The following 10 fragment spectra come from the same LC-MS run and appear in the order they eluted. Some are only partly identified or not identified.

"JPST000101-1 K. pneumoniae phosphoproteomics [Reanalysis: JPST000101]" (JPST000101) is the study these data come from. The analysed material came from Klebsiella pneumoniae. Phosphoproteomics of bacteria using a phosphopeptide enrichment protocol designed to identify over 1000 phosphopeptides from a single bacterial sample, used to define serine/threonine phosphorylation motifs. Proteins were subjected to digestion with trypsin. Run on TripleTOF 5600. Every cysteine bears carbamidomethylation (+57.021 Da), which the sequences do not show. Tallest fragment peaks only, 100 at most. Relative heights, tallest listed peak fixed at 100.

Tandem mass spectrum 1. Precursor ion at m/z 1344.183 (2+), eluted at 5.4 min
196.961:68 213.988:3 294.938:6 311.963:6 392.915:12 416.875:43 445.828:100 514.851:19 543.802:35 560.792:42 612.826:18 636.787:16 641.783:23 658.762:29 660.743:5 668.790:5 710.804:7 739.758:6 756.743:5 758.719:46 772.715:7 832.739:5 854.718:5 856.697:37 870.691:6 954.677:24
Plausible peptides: not identified

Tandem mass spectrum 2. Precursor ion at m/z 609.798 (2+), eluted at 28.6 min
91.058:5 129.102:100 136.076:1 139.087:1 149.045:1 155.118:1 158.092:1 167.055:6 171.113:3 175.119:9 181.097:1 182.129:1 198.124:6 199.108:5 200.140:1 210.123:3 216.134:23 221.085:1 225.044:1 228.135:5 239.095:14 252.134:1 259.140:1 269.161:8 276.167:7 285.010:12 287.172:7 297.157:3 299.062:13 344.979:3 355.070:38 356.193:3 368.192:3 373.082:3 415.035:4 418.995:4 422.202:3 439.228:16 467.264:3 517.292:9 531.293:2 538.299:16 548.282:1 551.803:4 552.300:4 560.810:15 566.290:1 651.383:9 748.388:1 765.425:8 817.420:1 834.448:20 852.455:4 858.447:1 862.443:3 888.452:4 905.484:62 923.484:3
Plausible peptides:
1. SKAS[Phospho]NLVYTR (prob. 0.99)
Peaks accounted for: y1 at 175.119, y2 at 276.167, y3 at 439.228, y4 at 538.299, y5 at 651.383, y6 at 765.425, b2 at 216.134, b3 at 287.172, y1-NH3 at 158.092, y2-NH3 at 259.140, y3-NH3 at 422.202, y7-H3PO4 at 834.448, y8-H3PO4 at 905.484, y9-H3PO4(2+) at 517.292, b2-H2O at 198.124, b2-NH3 at 199.108, b3-H2O at 269.161, b4-H3PO4 at 356.193, p-H3PO4(2+) at 560.810, int. KA at 200.140, int. NL at 228.135, immonium Y at 136.076

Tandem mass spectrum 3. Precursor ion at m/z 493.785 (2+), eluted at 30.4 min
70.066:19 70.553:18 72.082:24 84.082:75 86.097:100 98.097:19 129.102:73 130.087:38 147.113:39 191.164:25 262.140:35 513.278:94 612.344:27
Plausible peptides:
1. RQLDVLDK (prob. 0.90)
Peaks accounted for: y1 at 147.113, y2 at 262.140, b4 at 513.278, b5 at 612.344, y1-H2O at 129.102, y1-NH3 at 130.087, immonium V at 72.082, immonium K-NH3 at 84.082, immonium L/I at 86.097

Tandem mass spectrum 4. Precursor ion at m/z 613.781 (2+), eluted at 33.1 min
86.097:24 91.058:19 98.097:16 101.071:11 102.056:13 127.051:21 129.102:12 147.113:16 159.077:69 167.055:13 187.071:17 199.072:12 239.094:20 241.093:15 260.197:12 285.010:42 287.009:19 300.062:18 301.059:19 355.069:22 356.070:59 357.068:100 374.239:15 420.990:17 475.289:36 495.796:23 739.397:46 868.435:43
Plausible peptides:
1. GDDAETYTGGLK (prob. 0.99)
Peaks accounted for: y1 at 147.113, y2 at 260.197, y4 at 374.239, y5 at 475.289, y7 at 739.397, y8 at 868.435, y1-H2O at 129.102, immonium L/I at 86.097, immonium E at 102.056

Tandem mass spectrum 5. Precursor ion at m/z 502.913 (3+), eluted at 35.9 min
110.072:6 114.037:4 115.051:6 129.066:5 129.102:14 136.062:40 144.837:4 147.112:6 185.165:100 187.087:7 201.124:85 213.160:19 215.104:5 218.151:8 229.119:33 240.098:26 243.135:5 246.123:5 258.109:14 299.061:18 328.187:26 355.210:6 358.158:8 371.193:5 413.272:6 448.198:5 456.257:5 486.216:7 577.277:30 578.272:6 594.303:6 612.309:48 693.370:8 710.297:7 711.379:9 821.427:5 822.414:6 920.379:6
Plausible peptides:
1. LVDIEQVSS[Phospho]THAK (prob. 0.50)
2. LVDIEQVS[Phospho]STHAK (prob. 0.45)
Localization is not certain.
Peaks accounted for for the first candidate: y1 at 147.112, y2 at 218.151, y3 at 355.210, y4 at 456.257, b2 at 213.160, b3 at 328.187, y1-H2O at 129.102, y2-NH3 at 201.124, y6-H3PO4 at 612.309, y7-H3PO4 at 711.379, a2 at 185.165, int. VD at 215.104, int. DI at 229.119, int. EQ-H2O at 240.098, int. IE at 243.135, int. EQ at 258.109, int. IEQ at 371.193, immonium H at 110.072

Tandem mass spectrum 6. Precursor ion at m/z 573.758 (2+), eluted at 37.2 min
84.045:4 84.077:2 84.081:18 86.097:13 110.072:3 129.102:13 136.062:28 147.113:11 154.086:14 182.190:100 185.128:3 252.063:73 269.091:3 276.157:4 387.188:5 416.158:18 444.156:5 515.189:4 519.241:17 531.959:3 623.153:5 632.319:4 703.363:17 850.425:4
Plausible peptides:
1. YLS[Phospho]LAENEK (prob. 0.55)
2. Y[Phospho]LSLAENEK (prob. 0.40)
Localization is not certain.
Peaks accounted for for the first candidate: y1 at 147.113, y2 at 276.157, y4 at 519.241, y6 at 703.363, b3 at 444.156, y1-H2O at 129.102, a3 at 416.158, immonium E-H2O at 84.045, immonium K-NH3 at 84.081, immonium L/I at 86.097

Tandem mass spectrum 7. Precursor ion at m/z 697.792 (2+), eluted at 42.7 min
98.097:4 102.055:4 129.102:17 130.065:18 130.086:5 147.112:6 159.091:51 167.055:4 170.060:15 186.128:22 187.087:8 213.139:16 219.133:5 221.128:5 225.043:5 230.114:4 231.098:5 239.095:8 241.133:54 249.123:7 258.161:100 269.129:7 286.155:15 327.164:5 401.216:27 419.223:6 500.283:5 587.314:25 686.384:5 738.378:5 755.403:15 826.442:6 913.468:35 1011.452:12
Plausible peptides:
1. WVS[Phospho]ASVSVGS[Phospho]QK (prob. 0.40)
2. WVS[Phospho]ASVS[Phospho]VGSQK (prob. 0.30)
3. WVSAS[Phospho]VSVGS[Phospho]QK (prob. 0.15)
4. WVSAS[Phospho]VS[Phospho]VGSQK (prob. 0.10)
Localization is not certain.
Peaks accounted for for the first candidate: y1 at 147.112, b2 at 286.155, y1-H2O at 129.102, y1-NH3 at 130.086, y4-H3PO4 at 401.216, y5-H3PO4 at 500.283, y6-H3PO4 at 587.314, y7-H3PO4 at 686.384, y10-H3PO4 at 1011.452, a2 at 258.161, immonium W at 159.091

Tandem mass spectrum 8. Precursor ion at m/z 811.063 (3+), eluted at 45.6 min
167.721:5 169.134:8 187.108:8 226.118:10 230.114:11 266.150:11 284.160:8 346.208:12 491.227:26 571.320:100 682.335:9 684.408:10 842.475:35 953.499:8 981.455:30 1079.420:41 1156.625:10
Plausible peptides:
1. S[Phospho]QTVHFQGNPVSVQGTIPQAGAK (prob. 0.70)
2. SQT[Phospho]VHFQGNPVSVQGTIPQAGAK (prob. 0.20)
Localization is not certain.
Peaks accounted for for the first candidate: y4 at 346.208, y6 at 571.320, y7 at 684.408, y9 at 842.475, y12 at 1156.625, b9 at 1079.420, y10-NH3 at 953.499, b6-H3PO4 at 682.335, b9-H3PO4 at 981.455, b9-H3PO4(2+) at 491.227, int. VS at 187.108, int. PQ at 226.118, int. QT at 230.114, int. PVS-H2O at 266.150, int. PVS at 284.160

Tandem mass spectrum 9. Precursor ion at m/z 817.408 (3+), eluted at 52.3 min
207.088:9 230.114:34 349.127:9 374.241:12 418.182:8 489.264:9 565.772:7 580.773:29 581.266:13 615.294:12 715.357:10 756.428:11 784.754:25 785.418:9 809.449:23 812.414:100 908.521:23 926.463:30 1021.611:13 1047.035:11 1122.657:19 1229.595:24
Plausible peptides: no peptide assigned

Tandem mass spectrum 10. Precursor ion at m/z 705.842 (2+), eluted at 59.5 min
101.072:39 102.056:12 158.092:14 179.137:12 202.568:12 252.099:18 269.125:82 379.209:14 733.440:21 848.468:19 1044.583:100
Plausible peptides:
1. S[Phospho]AQPVDLQIFGR (prob. 0.90)
Peaks accounted for: y3 at 379.209, y6 at 733.440, y7 at 848.468, y9 at 1044.583, y1-NH3 at 158.092, b3-H3PO4 at 269.125, immonium Q at 101.072